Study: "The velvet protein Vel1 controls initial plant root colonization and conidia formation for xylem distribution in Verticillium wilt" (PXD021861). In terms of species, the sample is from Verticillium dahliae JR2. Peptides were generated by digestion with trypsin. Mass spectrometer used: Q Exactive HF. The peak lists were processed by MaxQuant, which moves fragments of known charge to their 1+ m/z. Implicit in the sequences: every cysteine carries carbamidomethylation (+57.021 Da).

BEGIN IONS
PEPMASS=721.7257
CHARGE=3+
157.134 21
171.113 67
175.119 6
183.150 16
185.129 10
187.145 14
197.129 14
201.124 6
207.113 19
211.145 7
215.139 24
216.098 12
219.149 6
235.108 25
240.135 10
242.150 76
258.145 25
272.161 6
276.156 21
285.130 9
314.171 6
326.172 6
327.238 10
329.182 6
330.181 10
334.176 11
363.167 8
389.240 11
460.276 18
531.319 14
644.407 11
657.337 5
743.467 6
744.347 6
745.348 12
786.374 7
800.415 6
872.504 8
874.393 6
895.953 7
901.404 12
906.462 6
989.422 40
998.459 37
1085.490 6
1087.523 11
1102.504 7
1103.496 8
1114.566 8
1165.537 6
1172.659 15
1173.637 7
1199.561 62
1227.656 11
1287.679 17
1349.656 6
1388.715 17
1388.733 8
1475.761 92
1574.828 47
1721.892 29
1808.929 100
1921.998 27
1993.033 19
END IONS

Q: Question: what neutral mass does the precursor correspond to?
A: Take the m/z, subtract 1.00728, multiply what remains by 3, and you get 2162.155 Da.

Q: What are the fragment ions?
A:
mz,ion
157.13,int. LA-CO
171.11,b2
185.13,int. LA
201.12,int. IS
207.11,int. SF-CO
235.11,int. SF
242.15,b3
258.15,y2-H2O
272.16,int. AIS
276.16,y2
314.17,int. AIE
334.18,int. SFV
389.24,y3
460.28,y4
531.32,y5
743.47,y7
872.50,y8
1172.66,y11
1287.68,y12
1388.73,y13
1475.76,y14
1574.83,y15
1721.89,y16
1808.93,y17
1922.00,y18
1993.03,y19

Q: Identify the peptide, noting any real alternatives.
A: GLAISFVSTDGDKEVLAAIEK
Match probability: 0.99

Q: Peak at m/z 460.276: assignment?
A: m/z: 460.276 | Ion: y4 | Description: the last 4 residues (AIEK), charge 1+

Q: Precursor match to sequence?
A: Theory gives m/z 721.7230; the error is then +3.8 ppm.

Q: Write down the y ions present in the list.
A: y2, y3, y4, y5, y7, y8, y11, y12, y13, y14, y15, y16, y17, y18 and y19.